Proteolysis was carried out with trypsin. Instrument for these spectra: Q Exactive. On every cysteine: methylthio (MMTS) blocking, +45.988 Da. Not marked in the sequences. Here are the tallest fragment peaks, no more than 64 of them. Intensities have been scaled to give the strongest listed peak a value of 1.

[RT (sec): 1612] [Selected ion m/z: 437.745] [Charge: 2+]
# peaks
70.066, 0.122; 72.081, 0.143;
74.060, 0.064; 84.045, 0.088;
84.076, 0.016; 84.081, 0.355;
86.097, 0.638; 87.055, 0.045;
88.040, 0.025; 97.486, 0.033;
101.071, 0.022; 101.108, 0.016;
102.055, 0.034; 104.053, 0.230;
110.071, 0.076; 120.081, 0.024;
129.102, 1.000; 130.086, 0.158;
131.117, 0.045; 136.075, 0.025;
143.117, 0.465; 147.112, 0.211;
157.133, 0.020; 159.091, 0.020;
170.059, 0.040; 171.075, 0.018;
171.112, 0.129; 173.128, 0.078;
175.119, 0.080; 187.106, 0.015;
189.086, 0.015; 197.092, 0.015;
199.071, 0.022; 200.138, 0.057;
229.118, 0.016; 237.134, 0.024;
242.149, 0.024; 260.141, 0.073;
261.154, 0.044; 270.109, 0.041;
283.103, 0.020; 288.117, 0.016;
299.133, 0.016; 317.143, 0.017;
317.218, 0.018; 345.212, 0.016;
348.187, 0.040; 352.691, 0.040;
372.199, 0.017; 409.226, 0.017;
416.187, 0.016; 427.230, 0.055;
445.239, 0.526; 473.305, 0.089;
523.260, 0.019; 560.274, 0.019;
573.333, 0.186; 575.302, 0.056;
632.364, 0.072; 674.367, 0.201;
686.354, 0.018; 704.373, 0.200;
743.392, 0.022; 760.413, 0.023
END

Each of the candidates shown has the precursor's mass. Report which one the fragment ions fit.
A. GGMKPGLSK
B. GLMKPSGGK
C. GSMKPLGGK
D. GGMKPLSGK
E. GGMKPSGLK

GLMKPSGGK, labeled B. Matches among the b and y ions: 2 for A, 8 for B, 3 for C, 2 for D and 3 for E.

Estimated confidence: firm, 99%
Peak assignments:
70.066 → imm. P
84.081 → imm. K-NH3
86.097 → imm. L/I
101.108 → imm. K
104.053 → imm. M
129.102 → y(1)-H2O
130.086 → y(1)-NH3
143.117 → a(2)
147.112 → y(1)
171.112 → b(2)
187.106 → y(2)-NH3
260.141 → internal-MK
261.154 → y(3)
299.133 → internal-PSGG
348.187 → y(4)
352.691 → y(7)^2
427.230 → y(5)-H2O
445.239 → y(5)
573.333 → y(6)
704.373 → y(7)